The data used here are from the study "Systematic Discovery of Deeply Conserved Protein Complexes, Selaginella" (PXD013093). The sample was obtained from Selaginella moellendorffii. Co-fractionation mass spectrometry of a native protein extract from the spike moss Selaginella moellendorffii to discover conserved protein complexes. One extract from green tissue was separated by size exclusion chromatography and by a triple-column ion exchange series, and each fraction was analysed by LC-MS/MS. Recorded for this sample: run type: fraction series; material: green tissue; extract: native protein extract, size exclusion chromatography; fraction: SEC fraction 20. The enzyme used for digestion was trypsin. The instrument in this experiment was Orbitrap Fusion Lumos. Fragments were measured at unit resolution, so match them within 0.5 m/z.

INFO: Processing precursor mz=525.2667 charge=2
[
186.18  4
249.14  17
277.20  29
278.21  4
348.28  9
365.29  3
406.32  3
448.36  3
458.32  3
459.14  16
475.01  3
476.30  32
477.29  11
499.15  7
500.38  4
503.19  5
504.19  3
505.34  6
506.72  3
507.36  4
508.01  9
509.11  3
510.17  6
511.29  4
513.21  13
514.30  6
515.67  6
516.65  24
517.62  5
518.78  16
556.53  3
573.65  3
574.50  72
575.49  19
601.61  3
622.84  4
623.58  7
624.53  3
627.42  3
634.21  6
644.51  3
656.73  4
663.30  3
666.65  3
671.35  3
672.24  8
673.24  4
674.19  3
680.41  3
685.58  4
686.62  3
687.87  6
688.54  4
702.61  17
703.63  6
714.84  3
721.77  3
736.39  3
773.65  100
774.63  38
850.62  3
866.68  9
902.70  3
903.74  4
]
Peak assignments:
* 249.14 = a2
* 277.20 = b2
* 348.28 = b3
* 406.32 = y4
* 448.36 = a4
* 458.32 = b4-H2O
* 459.14 = b4-NH3
* 476.30 = b4
* 516.65 = precursor-H2O²⁺
* 574.50 = y6
* 575.49 = y6 13C
* 627.42 = b6-NH3
* 644.51 = b6
* 702.61 = y7
* 703.63 = y7 13C
* 773.65 = y8
* 774.63 = y8 13C
* 902.70 = y9
Peptide: FEAQPATGTK
Posterior probability: 99%
Close rivals: none in contention
Molecular formula: C46H72N12O16 | Calculated mass: 1048.5189 Da | Precursor error: -0.1 ppm | Share of listed intensity explained: 64% | Backbone bonds with an ion: 5 of 9 | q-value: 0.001 | Stretches of unproven order: P5-A6, T7-K10